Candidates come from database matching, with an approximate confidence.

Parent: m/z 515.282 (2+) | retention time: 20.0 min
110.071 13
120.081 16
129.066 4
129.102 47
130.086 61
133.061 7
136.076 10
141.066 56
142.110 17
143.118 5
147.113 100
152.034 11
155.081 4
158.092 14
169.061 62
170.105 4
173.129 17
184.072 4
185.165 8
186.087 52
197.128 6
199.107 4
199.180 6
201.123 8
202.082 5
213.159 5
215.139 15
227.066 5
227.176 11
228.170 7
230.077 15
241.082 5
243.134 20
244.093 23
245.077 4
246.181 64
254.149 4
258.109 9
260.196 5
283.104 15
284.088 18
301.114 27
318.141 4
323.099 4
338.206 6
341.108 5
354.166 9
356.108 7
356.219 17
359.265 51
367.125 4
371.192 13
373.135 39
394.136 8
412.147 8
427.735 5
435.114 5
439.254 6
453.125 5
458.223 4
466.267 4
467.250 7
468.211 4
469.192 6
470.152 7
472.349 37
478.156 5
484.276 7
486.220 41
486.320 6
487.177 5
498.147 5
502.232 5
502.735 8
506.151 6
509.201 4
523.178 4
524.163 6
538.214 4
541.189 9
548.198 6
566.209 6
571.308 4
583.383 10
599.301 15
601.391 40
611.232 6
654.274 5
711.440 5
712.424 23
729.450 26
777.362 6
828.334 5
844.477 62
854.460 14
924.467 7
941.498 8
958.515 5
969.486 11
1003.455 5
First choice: ANDQELLVK (prob. 99%)
Modified residues: none
Chemical formula: C44H76N12O16
Calculated mass: 1028.5502 Da
Matched intensity: 70%
Bond coverage: 8 of 8
Protein: BPI fold-containing family B member 1 (BPIFB1, Q8TDL5)
Location: 103-111
Organism: Homo sapiens
Precursor neutral mass: 1028.549 Da
Assigned peaks:
129.10	y1-18
130.09	y1-17
147.11	y1
158.09	a2
169.06	b2-17
185.17	LV-28 internal
186.09	b2
199.18	LL-28 internal
202.08	ND-28 internal
213.16	LV internal
215.14	EL-28 internal
227.18	LL internal
228.17	y2-18
230.08	ND internal
243.13	EL internal
244.09	DQ internal
246.18	y2
258.11	QE internal
283.10	b3-18
284.09	b3-17
301.11	b3
338.21	ELL-18 internal
356.22	ELL internal
359.27	y3
371.19	QEL internal
373.14	DQE internal
412.15	b4-17
472.35	y4
484.28	QELL internal
486.22	DQEL internal
487.18	NDQE internal
541.19	b5-17
583.38	y5-18
601.39	y5
654.27	b6-17
711.44	y6-18
712.42	y6-17
729.45	y6
844.48	y7
941.50	y8-17
958.52	y8

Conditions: The specimen is from Homo sapiens. Sample details: material: sputum. Proteolytic enzyme: trypsin. The measurements were made on Q Exactive HF.